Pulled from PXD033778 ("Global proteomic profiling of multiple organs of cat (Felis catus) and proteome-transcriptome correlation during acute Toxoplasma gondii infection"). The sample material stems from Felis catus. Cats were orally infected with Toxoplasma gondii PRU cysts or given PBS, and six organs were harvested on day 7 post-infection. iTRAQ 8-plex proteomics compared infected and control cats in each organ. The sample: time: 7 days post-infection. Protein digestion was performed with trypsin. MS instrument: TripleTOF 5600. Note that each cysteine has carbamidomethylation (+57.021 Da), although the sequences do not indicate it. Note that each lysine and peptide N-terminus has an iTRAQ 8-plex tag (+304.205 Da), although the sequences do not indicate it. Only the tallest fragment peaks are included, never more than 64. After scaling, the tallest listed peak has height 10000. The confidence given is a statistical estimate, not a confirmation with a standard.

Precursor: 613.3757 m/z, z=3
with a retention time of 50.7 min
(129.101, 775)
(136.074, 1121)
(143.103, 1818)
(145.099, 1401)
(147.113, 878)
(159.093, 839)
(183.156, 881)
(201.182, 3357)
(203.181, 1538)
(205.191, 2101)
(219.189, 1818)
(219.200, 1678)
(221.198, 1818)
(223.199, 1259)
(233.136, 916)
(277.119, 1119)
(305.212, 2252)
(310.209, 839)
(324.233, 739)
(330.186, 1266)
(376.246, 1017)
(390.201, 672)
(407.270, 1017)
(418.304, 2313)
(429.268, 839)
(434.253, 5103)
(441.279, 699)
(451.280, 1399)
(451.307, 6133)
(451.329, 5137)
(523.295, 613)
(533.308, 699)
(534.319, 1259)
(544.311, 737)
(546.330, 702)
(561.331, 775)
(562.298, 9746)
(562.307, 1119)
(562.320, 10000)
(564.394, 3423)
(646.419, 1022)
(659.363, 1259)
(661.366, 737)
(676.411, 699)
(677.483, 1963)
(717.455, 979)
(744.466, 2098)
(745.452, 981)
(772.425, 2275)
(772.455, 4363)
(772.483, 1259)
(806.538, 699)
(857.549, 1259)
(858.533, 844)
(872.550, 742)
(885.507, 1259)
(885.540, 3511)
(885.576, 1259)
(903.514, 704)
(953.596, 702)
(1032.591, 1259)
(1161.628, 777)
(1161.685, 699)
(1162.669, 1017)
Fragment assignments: 564.394 is y2 | 677.483 is y3 | 806.538 is y4 | 953.596 is y5 | 434.253 is b1 | 562.320 is b2 | 659.363 is b3 | 772.455 is b4 | 885.540 is b5 | 1032.591 is b6 | 1161.628 is b7 | 544.311 is b2-18 | 534.319 is a2 | 390.201 is int LFE | 305.212 is whole tag
ID: EQPLLFELLK
Match probability: 99%
Share of listed intensity explained: 33%; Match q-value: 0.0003; Protein: Integrator complex subunit 5 (INTS5, A0ABI8ARZ5); Species: Felis catus; Measured neutral mass: 1837.105 Da; Order not shown by the fragments: L9-K10